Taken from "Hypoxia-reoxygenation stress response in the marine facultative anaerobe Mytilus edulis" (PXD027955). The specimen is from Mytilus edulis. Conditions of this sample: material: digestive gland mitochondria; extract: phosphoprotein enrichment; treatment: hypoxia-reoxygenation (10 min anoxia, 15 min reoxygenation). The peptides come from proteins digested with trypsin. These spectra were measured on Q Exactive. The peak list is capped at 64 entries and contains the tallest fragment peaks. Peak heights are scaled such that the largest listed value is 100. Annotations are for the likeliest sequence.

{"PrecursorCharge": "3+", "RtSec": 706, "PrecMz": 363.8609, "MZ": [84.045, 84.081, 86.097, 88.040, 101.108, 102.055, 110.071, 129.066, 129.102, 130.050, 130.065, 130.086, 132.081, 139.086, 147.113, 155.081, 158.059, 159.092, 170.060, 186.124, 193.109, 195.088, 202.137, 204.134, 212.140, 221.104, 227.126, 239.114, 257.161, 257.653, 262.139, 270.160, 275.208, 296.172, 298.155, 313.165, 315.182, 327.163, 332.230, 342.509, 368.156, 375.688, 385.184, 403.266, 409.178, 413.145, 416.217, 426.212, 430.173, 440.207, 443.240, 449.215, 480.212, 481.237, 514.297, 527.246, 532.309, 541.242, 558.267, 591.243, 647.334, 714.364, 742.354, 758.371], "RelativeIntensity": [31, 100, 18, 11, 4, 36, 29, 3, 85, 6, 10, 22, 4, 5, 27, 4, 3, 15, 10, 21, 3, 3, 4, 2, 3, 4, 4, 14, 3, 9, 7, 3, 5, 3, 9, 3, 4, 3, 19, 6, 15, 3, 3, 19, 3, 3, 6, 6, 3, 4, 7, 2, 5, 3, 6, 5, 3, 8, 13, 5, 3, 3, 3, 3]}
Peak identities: 84.045 imm E-H2O | 84.081 imm K-NH3 | 88.040 imm D | 101.108 a1 | 102.055 imm E | 129.102 y1-H2O | 130.086 y1-NH3 | 147.113 y1 | 159.092 imm W | 202.137 y4(2+) | 257.161 internal AGK | 257.653 y5-H2O(2+) | 275.208 y2 | 298.155 b2-NH3 | 315.182 b2 | 332.230 y3 | 403.266 y4 | 426.212 b3-NH3 | 430.173 internal WQD | 443.240 b3 | 481.237 y8(2+) | 514.297 y5-H2O | 532.309 y5 | 541.242 b4-NH3 | 558.267 b4 | 647.334 y6 | 758.371 y7-NH3
Ranked matches:
1. KWQDEAGKK | almost certain
Elemental formula: C48H76N14O15
Calculated mass: 1088.5615 Da
Mass error: -0.5 ppm
Explained intensity: 66%
Backbone bonds with an ion: 8 of 8
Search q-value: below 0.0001
Neutral mass: 1088.561 Da
Residues whose order the peaks leave open: none